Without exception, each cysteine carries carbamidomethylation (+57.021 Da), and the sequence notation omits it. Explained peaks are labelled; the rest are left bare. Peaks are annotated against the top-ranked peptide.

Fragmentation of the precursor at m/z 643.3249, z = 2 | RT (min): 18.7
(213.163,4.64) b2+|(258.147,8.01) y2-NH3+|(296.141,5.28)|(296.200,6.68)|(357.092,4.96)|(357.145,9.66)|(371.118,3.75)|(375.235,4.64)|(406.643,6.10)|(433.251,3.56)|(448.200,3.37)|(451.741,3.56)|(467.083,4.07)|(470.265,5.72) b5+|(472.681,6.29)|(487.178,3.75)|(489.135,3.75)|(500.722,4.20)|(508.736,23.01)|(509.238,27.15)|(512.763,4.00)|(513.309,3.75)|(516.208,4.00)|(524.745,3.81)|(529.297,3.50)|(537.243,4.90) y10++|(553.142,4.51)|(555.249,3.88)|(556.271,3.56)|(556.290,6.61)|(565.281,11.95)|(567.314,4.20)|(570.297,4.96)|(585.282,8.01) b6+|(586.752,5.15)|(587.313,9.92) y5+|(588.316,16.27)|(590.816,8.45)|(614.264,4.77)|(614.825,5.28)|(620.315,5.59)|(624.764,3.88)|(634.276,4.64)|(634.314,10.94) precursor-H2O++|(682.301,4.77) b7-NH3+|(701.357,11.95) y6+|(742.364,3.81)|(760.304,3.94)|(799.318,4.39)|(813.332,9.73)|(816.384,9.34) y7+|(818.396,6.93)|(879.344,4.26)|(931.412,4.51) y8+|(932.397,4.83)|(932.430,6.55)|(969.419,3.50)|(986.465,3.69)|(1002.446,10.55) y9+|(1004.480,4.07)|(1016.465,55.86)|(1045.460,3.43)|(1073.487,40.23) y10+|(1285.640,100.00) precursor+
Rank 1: VLAADDNPTNQK (confidence 99%)
Mods: none
Molecular formula: C53H88N16O21
Theoretical neutral mass: 1284.6310 Da
Taxon: Caulobacter vibrioides
Neutral mass: 1284.635 Da
Stretches of unproven order: V1-L2, P8-K12

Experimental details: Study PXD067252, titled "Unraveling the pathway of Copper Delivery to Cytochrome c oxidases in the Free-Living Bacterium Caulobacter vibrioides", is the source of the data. Organism: Caulobacter vibrioides NA1000. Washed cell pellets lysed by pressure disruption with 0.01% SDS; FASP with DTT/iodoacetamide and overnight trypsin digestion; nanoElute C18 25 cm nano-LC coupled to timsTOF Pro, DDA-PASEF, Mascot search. Digestion protease: trypsin. MS used: timsTOF Pro.